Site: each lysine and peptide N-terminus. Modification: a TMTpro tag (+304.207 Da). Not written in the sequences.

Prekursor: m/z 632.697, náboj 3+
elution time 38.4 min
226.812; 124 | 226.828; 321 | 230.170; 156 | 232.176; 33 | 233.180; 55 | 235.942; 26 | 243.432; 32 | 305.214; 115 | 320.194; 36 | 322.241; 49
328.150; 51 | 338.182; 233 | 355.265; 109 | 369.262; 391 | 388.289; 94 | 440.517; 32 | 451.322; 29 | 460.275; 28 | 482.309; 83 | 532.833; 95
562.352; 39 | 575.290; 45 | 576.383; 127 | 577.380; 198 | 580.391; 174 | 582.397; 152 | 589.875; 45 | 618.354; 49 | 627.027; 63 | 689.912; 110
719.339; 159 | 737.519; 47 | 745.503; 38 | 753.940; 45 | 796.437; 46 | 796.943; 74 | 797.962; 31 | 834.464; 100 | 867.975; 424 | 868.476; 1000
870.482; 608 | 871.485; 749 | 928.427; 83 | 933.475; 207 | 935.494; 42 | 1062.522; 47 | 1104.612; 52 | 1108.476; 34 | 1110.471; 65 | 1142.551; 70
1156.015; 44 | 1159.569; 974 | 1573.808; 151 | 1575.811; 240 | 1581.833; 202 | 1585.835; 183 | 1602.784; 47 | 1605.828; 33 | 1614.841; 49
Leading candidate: KPETLSGGQSQR
Est. probability: 0.99
Formula: C68[13C]14H140N20[15N]4O26
Bonds covered: 8 of 11
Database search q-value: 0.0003
Protein match: Spermidine/putrescine transport ATP-binding protein potA (Bd1419, Q6MN44)
Taxon: Bdellovibrio bacteriovorus
Measured neutral mass: 1895.069 Da
Order taken from the database: S6-G7, S10-R12
Assigned peaks:
- y5, 575.290
- y7 +SG, 719.339
- y9 +TL, 933.475
- y10 +E, 1062.522
- y11 +P, 1159.569
- b1 +K, 737.519
- b1^2, 369.262
- b3^2 +PE, 482.309
- b4^2 +T, 532.833
- b8^2, 689.912
- b9^2 +Q, 753.940
- y11-17, 1142.551
- precursor-17^3, 627.027
- PET internal, 328.150
- tag ion, 305.214

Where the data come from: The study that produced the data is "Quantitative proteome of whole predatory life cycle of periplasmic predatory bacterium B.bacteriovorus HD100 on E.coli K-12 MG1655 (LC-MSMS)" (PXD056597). The sample was sourced from Bdellovibrio bacteriovorus HD100. Recorded for this sample: strain: HD100 and K-12 MG1655; material: cell pellet; genotype: wild type; medium: Ca/HEPES buffer. Proteins were digested with trypsin. The experiment used Orbitrap Fusion Lumos as its mass spectrometer.